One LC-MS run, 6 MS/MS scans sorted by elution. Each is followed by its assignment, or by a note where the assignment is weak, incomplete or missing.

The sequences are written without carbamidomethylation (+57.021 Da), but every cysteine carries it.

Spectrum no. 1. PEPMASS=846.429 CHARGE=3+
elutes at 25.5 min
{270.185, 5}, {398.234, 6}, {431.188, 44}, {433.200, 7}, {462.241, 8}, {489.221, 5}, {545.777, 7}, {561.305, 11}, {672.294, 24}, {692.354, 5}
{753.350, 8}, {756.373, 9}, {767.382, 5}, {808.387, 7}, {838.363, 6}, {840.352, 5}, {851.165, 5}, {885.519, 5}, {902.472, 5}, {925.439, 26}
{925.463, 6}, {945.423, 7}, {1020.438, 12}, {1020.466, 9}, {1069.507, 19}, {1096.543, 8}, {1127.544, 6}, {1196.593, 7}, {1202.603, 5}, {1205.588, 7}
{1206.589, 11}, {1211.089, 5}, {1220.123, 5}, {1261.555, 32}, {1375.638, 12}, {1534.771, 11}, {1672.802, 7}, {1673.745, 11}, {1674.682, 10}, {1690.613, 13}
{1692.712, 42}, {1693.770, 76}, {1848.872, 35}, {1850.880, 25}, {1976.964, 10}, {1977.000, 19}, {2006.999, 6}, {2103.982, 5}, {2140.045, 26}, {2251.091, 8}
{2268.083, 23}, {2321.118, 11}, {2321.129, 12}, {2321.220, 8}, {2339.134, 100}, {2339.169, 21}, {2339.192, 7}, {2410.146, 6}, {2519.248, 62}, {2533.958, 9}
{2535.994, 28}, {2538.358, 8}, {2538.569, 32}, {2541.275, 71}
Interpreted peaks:
ion	m/z
y8	902.472
y10++	545.777
y11	1205.588
y14++	753.350
y17	1848.872
y18	1976.964
y19	2140.045
y20	2268.083
y21	2339.134
b3	270.185
b4	398.234
b5	561.305
b8	885.519
b14	1534.771
b18	2006.999
b20++	1096.543
y20-NH3	2251.091
y21-H2O	2321.118
y22-NH3++	1211.089
Assignment: VVAQYKPVFEGNDSTQ(deam)NKANQAK (very low); else VVAQYKPVFEGNDSTQNKAN(deam)QAK (very low); else VVAQYKPVFEGNDSTQN(deam)KANQAK (very low); else VVAQYKPVFEGNDSTQNKANQ(deam)AK (very low)
These differ only in where the modification sits.
Neutral mass: 2536.265 Da

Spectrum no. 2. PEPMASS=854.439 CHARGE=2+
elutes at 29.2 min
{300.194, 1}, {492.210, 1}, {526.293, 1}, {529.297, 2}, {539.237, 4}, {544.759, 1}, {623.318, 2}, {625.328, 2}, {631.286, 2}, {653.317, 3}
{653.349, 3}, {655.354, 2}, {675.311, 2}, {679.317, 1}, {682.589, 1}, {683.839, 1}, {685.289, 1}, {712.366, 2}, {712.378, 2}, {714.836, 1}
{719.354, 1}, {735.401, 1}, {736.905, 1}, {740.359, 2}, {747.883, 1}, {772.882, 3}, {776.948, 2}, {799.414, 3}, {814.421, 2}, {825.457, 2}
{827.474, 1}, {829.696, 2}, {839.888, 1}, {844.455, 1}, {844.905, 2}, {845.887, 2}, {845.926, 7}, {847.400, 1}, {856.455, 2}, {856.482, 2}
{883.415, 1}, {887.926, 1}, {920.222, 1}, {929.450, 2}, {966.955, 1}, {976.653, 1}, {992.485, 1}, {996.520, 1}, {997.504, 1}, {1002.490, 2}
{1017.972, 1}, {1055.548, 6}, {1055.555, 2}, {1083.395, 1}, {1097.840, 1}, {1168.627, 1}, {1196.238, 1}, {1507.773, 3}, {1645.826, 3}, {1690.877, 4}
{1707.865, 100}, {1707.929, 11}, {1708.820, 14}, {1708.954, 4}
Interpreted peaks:
ion	m/z
y5	655.354
y6	712.378
y7	825.457
y9	1055.548
y10	1168.627
y11++	653.349
y13	1507.773
b6	653.317
b8	883.415
b12-H2O++	625.328
p-NH3++	845.926
p	1707.865
Assignment: VTSDHLTQ(deam)LGLTEHR (fairly high)
Mods: deamidation on Q8
Calculated monoisotopic mass: 1706.8588 Da
Matched intensity: 56%
Neutral mass: 1706.863 Da

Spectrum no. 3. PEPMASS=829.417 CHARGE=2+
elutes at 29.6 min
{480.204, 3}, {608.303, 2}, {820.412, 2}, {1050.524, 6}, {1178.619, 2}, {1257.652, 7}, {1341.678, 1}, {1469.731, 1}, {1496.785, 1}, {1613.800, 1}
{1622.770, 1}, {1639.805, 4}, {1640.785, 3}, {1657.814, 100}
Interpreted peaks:
ion	m/z
y9	1050.524
y10	1178.619
y11	1341.678
y12	1469.731
b4	480.204
b5	608.303
p-H2O++	820.412
p	1657.814
Assignment: TSQYKPIVNIENHD (fairly high)
Mods: none
Calculated monoisotopic mass: 1656.8107 Da
Matched intensity: 87%
Neutral mass: 1656.819 Da

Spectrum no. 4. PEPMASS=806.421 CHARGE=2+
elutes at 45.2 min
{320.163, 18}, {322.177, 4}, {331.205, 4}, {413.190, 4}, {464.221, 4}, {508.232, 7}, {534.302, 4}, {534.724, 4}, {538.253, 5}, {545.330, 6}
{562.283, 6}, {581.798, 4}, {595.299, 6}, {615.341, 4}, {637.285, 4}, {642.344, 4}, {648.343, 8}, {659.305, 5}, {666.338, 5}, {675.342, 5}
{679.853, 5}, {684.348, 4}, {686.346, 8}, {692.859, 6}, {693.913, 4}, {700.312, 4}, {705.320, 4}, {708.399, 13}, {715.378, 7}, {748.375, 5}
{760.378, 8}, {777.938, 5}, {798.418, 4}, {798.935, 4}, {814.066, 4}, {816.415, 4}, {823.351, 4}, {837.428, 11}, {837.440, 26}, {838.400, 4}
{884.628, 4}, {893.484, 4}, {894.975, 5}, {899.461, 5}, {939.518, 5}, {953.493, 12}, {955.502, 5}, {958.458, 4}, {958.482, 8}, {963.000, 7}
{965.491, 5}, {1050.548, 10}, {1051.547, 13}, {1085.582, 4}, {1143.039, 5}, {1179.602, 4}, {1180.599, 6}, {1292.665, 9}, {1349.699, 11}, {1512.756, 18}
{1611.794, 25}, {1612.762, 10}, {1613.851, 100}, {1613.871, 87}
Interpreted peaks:
ion	m/z
y5	545.330
y6	708.399
y7	837.440
y9	1050.548
y10	1179.602
y11	1292.665
y12	1349.699
y12++	675.342
y13	1512.756
b3	320.163
b5	562.283
y12-H2O++	666.338
y13-NH3++	748.375
b6-NH3	659.305
y9 13C	1051.547
Assignment: VYGLENVQ(deam)YGELVK (high)
Mods: deamidation on Q8
Calculated monoisotopic mass: 1610.8192 Da
Matched intensity: 25%
Protein's organism: Chryseobacterium nematophagum
Neutral mass: 1610.827 Da

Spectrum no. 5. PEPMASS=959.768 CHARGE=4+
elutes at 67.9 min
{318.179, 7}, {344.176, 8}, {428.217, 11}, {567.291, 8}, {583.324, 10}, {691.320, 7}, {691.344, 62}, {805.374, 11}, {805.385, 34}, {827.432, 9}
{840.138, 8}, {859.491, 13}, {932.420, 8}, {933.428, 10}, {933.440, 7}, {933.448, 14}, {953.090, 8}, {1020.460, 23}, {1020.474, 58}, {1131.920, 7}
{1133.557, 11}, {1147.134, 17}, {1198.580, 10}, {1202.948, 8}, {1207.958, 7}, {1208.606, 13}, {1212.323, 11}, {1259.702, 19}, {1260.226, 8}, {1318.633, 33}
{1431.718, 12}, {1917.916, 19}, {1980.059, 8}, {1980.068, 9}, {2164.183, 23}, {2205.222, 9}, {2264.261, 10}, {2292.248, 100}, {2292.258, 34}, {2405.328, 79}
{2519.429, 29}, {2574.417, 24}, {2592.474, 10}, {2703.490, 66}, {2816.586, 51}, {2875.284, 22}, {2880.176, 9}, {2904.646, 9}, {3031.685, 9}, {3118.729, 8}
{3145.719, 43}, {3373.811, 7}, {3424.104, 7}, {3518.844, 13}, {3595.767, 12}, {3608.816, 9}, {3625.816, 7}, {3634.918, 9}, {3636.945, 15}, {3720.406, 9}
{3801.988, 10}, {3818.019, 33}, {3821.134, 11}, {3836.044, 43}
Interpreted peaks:
ion	m/z
y3	318.179
y6	691.344
y7	805.385
y8	933.440
y9	1020.474
y10	1133.557
y10++	567.291
y12	1318.633
y13	1431.718
b19	1980.068
b21	2164.183
b22	2292.248
b23	2405.328
b24++	1259.702
b24+++	840.138
b26	2703.490
b27	2816.586
b29	3031.685
b30	3145.719
b33	3518.844
a22	2264.261
p	3836.044
int AENI	428.217
Assignment: SLTAENIAGIKPVEQ(deam)KDAIALQILGQISQNPEFNGK (low); else SLTAEN(deam)IAGIKPVEQKDAIALQILGQISQNPEFNGK (very low)
These differ only in where the modification sits.
Neutral mass: 3835.043 Da

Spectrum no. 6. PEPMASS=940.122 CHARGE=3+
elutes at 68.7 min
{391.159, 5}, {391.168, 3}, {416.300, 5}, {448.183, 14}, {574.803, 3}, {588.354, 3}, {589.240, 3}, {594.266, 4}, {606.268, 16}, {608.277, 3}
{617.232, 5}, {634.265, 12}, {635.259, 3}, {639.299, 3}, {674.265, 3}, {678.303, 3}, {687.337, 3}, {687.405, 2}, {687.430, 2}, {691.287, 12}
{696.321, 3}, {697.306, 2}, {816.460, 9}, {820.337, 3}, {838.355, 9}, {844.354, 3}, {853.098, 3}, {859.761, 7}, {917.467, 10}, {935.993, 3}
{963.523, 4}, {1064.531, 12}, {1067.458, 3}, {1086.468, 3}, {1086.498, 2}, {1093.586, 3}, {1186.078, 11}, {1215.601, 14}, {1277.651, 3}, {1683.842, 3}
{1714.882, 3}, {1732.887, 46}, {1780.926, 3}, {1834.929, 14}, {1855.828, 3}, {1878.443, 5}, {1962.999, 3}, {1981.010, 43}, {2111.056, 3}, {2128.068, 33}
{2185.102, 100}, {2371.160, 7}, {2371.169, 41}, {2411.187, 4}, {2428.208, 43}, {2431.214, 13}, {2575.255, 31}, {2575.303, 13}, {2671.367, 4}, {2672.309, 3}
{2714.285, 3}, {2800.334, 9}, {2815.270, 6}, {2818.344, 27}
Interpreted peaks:
ion	m/z
y3	416.300
y5	588.354
y6	687.405
y7	816.460
y8	963.523
y10++	574.803
y11	1277.651
y16	1732.887
y17++	917.467
y18	1981.010
y19	2128.068
y19++	1064.531
y20	2185.102
y21	2371.169
y21++	1186.078
y22	2428.208
y23	2575.255
b3	391.159
b4	448.183
b5	634.265
b6	691.287
b7	838.355
b9	1086.468
b17	1855.828
y16-H2O	1714.882
y18-H2O	1962.999
y19-NH3	2111.056
y22-NH3	2411.187
b5-NH3	617.232
b6-NH3	674.265
b7-H2O	820.337
a5	606.268
p	2818.344
Assignment: NQ(deam)FGWGFFTPSSALENAFEVGDIRK (medium); else N(deam)QFGWGFFTPSSALENAFEVGDIRK (very low)
These differ only in where the modification sits.
Protein's organism: Chryseobacterium nematophagum
Neutral mass: 2817.344 Da

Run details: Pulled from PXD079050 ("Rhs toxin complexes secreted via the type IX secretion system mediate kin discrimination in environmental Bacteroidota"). Species of origin: Chryseobacterium nematophagum. Protease used: trypsin. Instrument: timsTOF HT.